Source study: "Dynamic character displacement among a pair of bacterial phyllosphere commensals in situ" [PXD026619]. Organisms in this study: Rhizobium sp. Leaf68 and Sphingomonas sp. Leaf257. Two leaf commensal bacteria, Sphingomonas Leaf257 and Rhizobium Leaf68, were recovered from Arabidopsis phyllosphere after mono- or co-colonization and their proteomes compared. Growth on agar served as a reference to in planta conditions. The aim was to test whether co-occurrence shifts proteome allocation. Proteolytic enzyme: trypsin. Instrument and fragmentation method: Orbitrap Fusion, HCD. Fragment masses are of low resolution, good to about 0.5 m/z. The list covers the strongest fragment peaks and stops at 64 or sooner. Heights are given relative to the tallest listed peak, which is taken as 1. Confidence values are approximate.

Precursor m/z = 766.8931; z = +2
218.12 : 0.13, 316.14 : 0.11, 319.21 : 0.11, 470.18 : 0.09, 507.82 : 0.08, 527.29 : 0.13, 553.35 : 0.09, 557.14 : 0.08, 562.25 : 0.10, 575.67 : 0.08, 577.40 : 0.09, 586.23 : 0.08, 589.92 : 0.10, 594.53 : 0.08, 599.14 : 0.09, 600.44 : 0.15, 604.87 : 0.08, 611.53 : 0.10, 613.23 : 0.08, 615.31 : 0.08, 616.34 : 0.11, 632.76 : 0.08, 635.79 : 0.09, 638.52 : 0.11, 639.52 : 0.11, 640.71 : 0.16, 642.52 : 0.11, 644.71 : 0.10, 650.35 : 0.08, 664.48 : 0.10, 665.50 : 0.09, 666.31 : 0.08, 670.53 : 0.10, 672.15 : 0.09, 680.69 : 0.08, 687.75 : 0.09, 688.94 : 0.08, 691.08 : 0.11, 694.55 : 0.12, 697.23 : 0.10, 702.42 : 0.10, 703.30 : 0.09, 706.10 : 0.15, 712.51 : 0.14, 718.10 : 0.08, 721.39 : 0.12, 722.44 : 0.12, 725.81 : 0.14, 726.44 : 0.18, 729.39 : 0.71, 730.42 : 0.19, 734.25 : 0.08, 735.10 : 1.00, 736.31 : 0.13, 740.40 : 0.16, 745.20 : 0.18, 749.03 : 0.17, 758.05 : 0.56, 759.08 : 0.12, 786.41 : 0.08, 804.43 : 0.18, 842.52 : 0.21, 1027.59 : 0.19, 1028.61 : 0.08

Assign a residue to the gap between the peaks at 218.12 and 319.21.
The gap amounts to 101.09; the matching residue is threonine (T) at residue mass 101.05.

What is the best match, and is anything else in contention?
* EGM[Oxidation]ATGKIPAGNATAK (99%)

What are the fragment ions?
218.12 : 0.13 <y2>, 316.14 : 0.11 <b3-H2O>, 319.21 : 0.11 <y3>, 470.18 : 0.09 <unassigned>, 507.82 : 0.08 <unassigned>, 527.29 : 0.13 <unassigned>, 553.35 : 0.09 <unassigned>, 557.14 : 0.08 <unassigned>, 562.25 : 0.10 <unassigned>, 575.67 : 0.08 <unassigned>, 577.40 : 0.09 <unassigned>, 586.23 : 0.08 <unassigned>, 589.92 : 0.10 <unassigned>, 594.53 : 0.08 <unassigned>, 599.14 : 0.09 <unassigned>, 600.44 : 0.15 <y13 2+>, 604.87 : 0.08 <unassigned>, 611.53 : 0.10 <unassigned>, 613.23 : 0.08 <unassigned>, 615.31 : 0.08 <y7-NH3>, 616.34 : 0.11 <unassigned>, 632.76 : 0.08 <unassigned>, 635.79 : 0.09 <unassigned>, 638.52 : 0.11 <unassigned>, 639.52 : 0.11 <unassigned>, 640.71 : 0.16 <unassigned>, 642.52 : 0.11 <unassigned>, 644.71 : 0.10 <unassigned>, 650.35 : 0.08 <unassigned>, 664.48 : 0.10 <unassigned>, 665.50 : 0.09 <unassigned>, 666.31 : 0.08 <unassigned>, 670.53 : 0.10 <unassigned>, 672.15 : 0.09 <unassigned>, 680.69 : 0.08 <unassigned>, 687.75 : 0.09 <unassigned>, 688.94 : 0.08 <unassigned>, 691.08 : 0.11 <unassigned>, 694.55 : 0.12 <unassigned>, 697.23 : 0.10 <unassigned>, 702.42 : 0.10 <y15 2+>, 703.30 : 0.09 <unassigned>, 706.10 : 0.15 <unassigned>, 712.51 : 0.14 <unassigned>, 718.10 : 0.08 <unassigned>, 721.39 : 0.12 <unassigned>, 722.44 : 0.12 <unassigned>, 725.81 : 0.14 <unassigned>, 726.44 : 0.18 <unassigned>, 729.39 : 0.71 <y8>, 730.42 : 0.19 <y8 iso1>, 734.25 : 0.08 <unassigned>, 735.10 : 1.00 <unassigned>, 736.31 : 0.13 <unassigned>, 740.40 : 0.16 <unassigned>, 745.20 : 0.18 <unassigned>, 749.03 : 0.17 <unassigned>, 758.05 : 0.56 <parent-H2O 2+>, 759.08 : 0.12 <unassigned>, 786.41 : 0.08 <b8-H2O>, 804.43 : 0.18 <b8>, 842.52 : 0.21 <y9>, 1027.59 : 0.19 <y11>, 1028.61 : 0.08 <y11 iso1>

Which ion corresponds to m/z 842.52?
m/z 842.52 is labelled y9, which refers to the last 9 residues (IPAGNATAK), charge 1+.